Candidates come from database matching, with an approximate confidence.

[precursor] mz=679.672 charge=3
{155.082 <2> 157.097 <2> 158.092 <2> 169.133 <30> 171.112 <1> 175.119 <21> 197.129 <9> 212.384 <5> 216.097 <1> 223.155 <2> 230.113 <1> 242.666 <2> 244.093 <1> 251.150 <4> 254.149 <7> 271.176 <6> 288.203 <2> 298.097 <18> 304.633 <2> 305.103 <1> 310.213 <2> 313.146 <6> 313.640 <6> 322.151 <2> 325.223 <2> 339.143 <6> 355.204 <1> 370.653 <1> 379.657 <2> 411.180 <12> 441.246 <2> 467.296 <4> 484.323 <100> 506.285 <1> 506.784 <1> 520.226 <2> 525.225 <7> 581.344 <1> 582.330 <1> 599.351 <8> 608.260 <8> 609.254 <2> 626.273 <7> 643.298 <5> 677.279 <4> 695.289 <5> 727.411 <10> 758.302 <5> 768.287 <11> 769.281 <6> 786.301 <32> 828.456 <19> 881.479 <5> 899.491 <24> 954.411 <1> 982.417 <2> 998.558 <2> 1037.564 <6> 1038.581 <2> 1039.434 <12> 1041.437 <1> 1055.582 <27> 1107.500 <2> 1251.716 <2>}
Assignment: C(cam)HLNTC(cam)PVGVATQDPVLR
Certainty: 99%
Chemical formula: C85H141N27O27S2
Calculated monoisotopic mass: 2035.9932 Da
Intensity explained: 90%
Backbone bonds with an ion: 14 of 17
Peak annotations: {"y4": 484.323, "b6": 786.301, "internal PV-CO": 169.133, "y10": 1055.582, "y8": 899.491, "y1": 175.119, "y7": 828.456, "b2": 298.097, "b3": 411.180, "b9": 1039.434, "b6-H2O": 768.287, "y6": 727.411, "internal PV": 197.129, "y5": 599.351, "b5-H2O": 608.260, "internal PVG": 254.149, "b5": 626.273, "b4": 525.225, "b6-NH3": 769.281, "b5²⁺": 313.640, "y10-H2O": 1037.564, "y2-NH3": 271.176, "a6": 758.302, "y8-H2O": 881.479, "y4-NH3": 467.296, "internal HL": 251.150, "internal VG": 157.097, "y1-NH3": 158.092, "y9": 998.558, "internal HL-CO": 223.155, "y8-H2O²⁺": 441.246, "y2": 288.203, "y4²⁺": 242.666, "b8": 982.417, "b5-H2O²⁺": 304.633, "internal PVL": 310.213, "y12": 1251.716, "b9²⁺": 520.226, "internal TQ": 230.113, "y6-H2O²⁺": 355.204, "internal VA": 171.112, "y5-NH3": 582.330, "internal QD": 244.093, "y5-H2O": 581.344, "internal NT": 216.097}

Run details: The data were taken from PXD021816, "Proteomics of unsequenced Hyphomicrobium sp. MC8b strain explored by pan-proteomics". The biological material was derived from Hyphomicrobium sp. MC8b. The sample: strain: MC8b; material: cells; medium: mineral minimal medium; time: exponential phase; genome: PRJEB40967. The protease used was trypsin. Which instrument? Q Exactive HF.